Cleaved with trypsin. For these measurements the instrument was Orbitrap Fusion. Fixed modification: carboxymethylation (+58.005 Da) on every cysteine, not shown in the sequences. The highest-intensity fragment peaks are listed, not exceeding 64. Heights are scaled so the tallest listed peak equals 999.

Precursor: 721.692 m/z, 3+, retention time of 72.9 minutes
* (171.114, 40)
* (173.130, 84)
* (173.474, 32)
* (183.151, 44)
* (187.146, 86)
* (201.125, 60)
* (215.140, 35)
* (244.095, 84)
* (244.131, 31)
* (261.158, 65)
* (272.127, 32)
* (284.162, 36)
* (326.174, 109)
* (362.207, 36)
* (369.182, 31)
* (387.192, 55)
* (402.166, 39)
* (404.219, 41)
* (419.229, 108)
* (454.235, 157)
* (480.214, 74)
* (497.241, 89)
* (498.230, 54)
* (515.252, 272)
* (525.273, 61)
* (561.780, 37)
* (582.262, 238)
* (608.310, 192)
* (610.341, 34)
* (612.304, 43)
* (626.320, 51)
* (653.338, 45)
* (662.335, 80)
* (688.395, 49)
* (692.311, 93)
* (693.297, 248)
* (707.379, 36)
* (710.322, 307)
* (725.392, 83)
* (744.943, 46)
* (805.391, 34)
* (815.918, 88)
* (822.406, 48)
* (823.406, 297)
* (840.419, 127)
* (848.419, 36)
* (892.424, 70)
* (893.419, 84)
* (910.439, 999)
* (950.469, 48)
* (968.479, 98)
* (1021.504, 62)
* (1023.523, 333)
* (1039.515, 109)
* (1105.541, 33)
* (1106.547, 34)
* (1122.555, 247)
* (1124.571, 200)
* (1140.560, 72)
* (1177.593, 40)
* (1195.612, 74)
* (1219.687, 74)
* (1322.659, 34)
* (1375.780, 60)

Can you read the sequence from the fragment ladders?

The neutral mass calculated from the precursor m/z 721.692 and charge 3+ is 2162.054 Da.

y series | from C-terminus | start H2O + H+ (19.018):
y2 261.158: +242.140 = possibly E + L/I, or K + N
y3 362.207: +101.049 = T
y4 419.229: +57.022 = G
y5 582.262: +163.033 = M(+31.99)
y6 710.322: +128.060 = Q
y7 823.406: +113.084 = L/I
y8 910.439: +87.033 = S
y9 1023.523: +113.084 = L/I
y10 1124.571: +101.048 = T
y11 1195.612: +71.041 = A
MH+ minus the last y ion: 967.45 = an unread stretch

b ions, from the N-terminus, starting at a proton (1.007):
b2 171.114: +170.107 = possibly A + V, or G + L/I
b4 387.192: +216.078 = possibly D + T, or E + S
b5 515.252: +128.060 = Q
b6 612.304: +97.052 = P
b7 725.392: +113.088 = L/I
b8 840.419: +115.027 = D
b9 968.479: +128.060 = Q
b10 1039.515: +71.036 = A
b11 1140.560: +101.045 = T

Partial sequence: <170.107><216.078>QPLDQATLSLQM[Dioxidation]GT<242.140>. Read L as L or I.

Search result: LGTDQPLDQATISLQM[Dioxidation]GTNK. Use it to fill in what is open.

170.107: LG, 170.106 by calculation
216.078: TD, 216.075 by calculation
242.140: NK, 242.138 by calculation
Whole peptide: calculated 2162.053 Da, measured 2162.054.

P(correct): 0.90
Matched peaks: 910.439: y8 | 1023.523: y9 | 710.322: y6 | 823.406: y7 | 515.252: b5 | 693.297: y6-NH3 | 1122.555: b11-H2O | 582.262: y5 | 1124.571: y10 | 454.235: internal DQPL | 840.419: b8 | 326.174: internal PLD | 1039.515: b10 | 419.229: y4 | 968.479: b9 | 692.311: y6-H2O | 497.241: b5-H2O | 815.918: y15-H2O^2 | 187.146: internal TI-CO | 244.095: internal DQ | 173.130: internal IS-CO | 893.419: y8-NH3 | 725.392: b7 | 662.335: y12^2 | 1195.612: y11 | 1140.560: b11 | 892.424: y8-H2O | 261.158: y2 | 1021.504: b10-H2O | 525.273: internal PLDQA | 201.125: internal IS | 387.192: b4 | 498.230: b5-NH3 | 626.320: internal PLDQAT | 822.406: b8-H2O | 950.469: b9-H2O | 653.338: y12-H2O^2 | 612.304: b6 | 171.114: b2 | 1177.593: y11-H2O | 402.166: internal GTDQ | 362.207: y3 | 707.379: b7-H2O | 215.140: internal TI | 805.391: y7-H2O | 369.182: b4-H2O | 244.131: y2-NH3